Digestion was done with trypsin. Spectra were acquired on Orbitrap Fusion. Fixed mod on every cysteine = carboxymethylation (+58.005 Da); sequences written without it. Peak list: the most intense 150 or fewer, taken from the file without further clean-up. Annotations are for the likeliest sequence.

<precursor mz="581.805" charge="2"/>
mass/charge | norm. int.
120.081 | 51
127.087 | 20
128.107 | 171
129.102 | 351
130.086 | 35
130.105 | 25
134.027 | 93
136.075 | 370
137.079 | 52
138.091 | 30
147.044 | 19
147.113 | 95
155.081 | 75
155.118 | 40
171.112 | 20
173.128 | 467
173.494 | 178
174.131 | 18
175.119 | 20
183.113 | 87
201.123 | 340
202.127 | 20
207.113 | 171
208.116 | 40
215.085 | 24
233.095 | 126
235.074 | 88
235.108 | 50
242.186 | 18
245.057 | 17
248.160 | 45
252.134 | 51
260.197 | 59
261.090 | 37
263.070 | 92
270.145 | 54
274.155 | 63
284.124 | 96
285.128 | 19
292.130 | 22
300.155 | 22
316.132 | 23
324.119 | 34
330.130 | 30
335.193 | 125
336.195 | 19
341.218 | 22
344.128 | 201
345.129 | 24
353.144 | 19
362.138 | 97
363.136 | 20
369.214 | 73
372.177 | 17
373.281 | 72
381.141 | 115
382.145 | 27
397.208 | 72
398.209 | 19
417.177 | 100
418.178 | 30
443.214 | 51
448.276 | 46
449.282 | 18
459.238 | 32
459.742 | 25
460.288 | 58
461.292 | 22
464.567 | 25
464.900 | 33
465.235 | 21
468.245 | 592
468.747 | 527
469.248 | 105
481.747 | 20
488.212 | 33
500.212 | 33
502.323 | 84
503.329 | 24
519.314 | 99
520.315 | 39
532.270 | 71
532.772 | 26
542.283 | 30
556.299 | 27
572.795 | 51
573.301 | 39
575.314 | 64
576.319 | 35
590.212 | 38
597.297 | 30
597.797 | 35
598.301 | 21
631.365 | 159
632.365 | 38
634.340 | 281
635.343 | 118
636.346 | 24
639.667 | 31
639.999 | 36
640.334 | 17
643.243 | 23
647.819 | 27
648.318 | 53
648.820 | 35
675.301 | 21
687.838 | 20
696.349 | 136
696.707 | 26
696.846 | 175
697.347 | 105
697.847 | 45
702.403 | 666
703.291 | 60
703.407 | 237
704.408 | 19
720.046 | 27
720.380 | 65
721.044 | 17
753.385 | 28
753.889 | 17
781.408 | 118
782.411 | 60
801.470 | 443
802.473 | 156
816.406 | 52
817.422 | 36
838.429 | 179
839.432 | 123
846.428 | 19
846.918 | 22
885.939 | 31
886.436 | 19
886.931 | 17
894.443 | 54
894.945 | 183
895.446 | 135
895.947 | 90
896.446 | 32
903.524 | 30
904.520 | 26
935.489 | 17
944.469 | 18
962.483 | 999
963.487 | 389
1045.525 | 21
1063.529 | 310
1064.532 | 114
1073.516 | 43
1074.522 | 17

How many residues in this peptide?
Number of residues: 10.

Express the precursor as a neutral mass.
Neutral mass: 1161.595 Da; formula: (m/z − 1.00728) × 2.

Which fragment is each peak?
y1	147.113
y2	260.197
y3	373.281
y4	502.323
y5	631.365
y6	702.403
y7	801.470
y8	962.483
y8²⁺	481.747
y9	1063.529
y9²⁺	532.270
b2	201.123
b3	362.138
y1-H2O	129.102
y1-NH3	130.086
y2-H2O	242.186
y8-H2O	944.469
y9-H2O	1045.525
b2-H2O	183.113
b3-H2O	344.128
a2	173.128
p-H2O²⁺	572.795
internal VA	171.112
internal CV-CO	233.095
internal TC-CO	235.074
internal TC-H2O	245.057
internal CV	261.090
internal TC	263.070
internal VAE	300.155
internal AEE	330.130
internal EEL	372.177
internal AEEL	443.214
y1-H2O 13C	130.105
a2 13C	174.131
b2 13C	202.127
b3-H2O 13C	345.129
y4 13C	503.329
y9²⁺ 13C	532.772
p-H2O²⁺ 13C	573.301
y5 13C	632.365
y7 13C	802.473
y8 13C	963.487
y9 13C	1064.532

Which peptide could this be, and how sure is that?
1) VTCVAEELLK (99%)
Probably mixed in: YAGLKPGELPTCESLKDTIAR (4+, m/z 580.80): y1 175.119, b2 235.108, b3 292.130, y4 460.288, y5 575.314, y6 703.407, y8 903.524